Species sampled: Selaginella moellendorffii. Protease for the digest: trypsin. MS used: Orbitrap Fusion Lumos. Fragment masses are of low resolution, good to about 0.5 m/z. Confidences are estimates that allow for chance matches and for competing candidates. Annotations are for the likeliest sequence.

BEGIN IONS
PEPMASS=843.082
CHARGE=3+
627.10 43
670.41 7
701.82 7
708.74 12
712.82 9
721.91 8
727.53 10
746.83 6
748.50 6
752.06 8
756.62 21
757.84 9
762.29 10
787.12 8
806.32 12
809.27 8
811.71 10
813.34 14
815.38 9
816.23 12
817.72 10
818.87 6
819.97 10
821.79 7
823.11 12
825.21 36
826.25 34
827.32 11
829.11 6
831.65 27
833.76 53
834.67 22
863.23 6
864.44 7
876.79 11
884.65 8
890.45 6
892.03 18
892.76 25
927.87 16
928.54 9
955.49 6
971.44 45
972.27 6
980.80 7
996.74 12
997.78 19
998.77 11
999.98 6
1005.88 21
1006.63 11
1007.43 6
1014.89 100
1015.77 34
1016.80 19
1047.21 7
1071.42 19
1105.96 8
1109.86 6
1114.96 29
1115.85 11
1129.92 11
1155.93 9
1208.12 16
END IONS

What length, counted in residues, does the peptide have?
25 amino acid residues.

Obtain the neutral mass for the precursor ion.
2526.224 Da, found by subtracting 1.00728 from the m/z and multiplying the difference by 3.

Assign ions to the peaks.
756.62 → y14^2
892.03 → y17^2
971.44 → y19^2
1014.89 → y20^2
1071.42 → y21^2

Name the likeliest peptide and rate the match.
#1 LGESLSSAGDVAHQAVEEQQSLGSK, 98%